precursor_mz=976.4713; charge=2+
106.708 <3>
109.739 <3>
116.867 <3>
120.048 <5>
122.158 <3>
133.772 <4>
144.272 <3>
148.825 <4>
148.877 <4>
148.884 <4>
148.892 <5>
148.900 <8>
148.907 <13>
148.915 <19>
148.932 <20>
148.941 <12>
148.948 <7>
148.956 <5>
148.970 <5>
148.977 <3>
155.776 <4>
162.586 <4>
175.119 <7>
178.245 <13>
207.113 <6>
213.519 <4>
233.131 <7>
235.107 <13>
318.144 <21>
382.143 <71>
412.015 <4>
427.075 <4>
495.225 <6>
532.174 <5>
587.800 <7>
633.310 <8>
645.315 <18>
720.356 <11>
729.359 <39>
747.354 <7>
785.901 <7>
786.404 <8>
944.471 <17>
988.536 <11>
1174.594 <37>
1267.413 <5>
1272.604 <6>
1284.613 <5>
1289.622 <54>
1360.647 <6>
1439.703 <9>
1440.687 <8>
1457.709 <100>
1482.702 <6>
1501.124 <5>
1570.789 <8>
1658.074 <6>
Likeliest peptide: AYM[Oxidation]IPADGEKLNYSAHR
Match confidence: high
Formula: C85H130N24O27S
Intensity explained: 71%
Bonds covered: 11 of 16
Order not shown by the fragments: A1-Y2, G8-E9, K10-L11, S14-H16
Ions assigned: 1457.709 is y13, 382.143 is b3, 1289.622 is y11, 729.359 is y13²⁺, 1174.594 is y10, 318.144 is b3-CH4SO, 645.315 is y11²⁺, 944.471 is precursor-CH4SO²⁺, 235.107 is b2, 720.356 is y13-H2O²⁺, 988.536 is y8, 1439.703 is y13-H2O, 1440.687 is y13-NH3, 1570.789 is y14, 786.404 is y14²⁺ M+1, 633.310 is y5, 785.901 is y14²⁺, 175.119 is y1, 587.800 is y10²⁺, 747.354 is y6, 1272.604 is y11-NH3, 207.113 is a2, 1360.647 is y12, 1482.702 is b13, 495.225 is b4

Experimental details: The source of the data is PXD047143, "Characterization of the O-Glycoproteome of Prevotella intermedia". Organism of origin: Prevotella intermedia ATCC 25611 = DSM 20706. Sample details: strain: ATCC 25611. Cleavage enzyme: trypsin. Recorded on Orbitrap Fusion Lumos.